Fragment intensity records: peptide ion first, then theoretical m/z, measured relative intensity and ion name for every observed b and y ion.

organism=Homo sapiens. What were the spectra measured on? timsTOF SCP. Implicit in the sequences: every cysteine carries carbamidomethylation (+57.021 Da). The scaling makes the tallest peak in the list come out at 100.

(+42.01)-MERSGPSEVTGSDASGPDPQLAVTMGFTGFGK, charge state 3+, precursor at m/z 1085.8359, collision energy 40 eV
408.22 28 [y4]
459.20 46 [b3]
509.27 63 [y5]
546.23 41 [b4]
603.26 76 [b5]
614.82 21 [y12(2+)]
656.34 26 [y6]
688.29 54 [b13(2+)]
713.36 100 [y7]
723.81 44 [b14(2+)]
727.38 41 [y14(2+)]
767.33 67 [b15(2+)]
795.84 5 [b16(2+)]
833.42 48 [y16(2+)]
861.93 56 [y17(2+)]
905.45 70 [y18(2+)]
945.45 65 [y9]
1014.43 75 [b20(2+)]
1015.45 43 [b9]
1070.98 63 [b21(2+)]
1115.56 26 [y11]
1116.50 23 [b10]
1156.03 52 [b23(2+)]
1173.52 39 [b11]
1228.64 36 [y12]

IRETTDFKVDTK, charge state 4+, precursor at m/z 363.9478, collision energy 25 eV
248.16 100 [y2]
270.19 37 [b2]
295.68 41 [y5(2+)]
363.19 34 [y3]
369.21 32 [y6(2+)]
399.24 29 [b3]
426.73 43 [y7(2+)]
462.26 66 [y4]
500.28 43 [b4]
590.35 33 [y5]
716.36 43 [b6]
737.42 21 [y6]
852.45 15 [y7]
863.43 14 [b7]

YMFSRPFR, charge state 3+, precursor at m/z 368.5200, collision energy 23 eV
322.19 23 [y2]
331.69 30 [y5(2+)]
405.22 34 [y6(2+)]
419.24 13 [y3]
470.74 100 [y7(2+)]
575.34 13 [y4]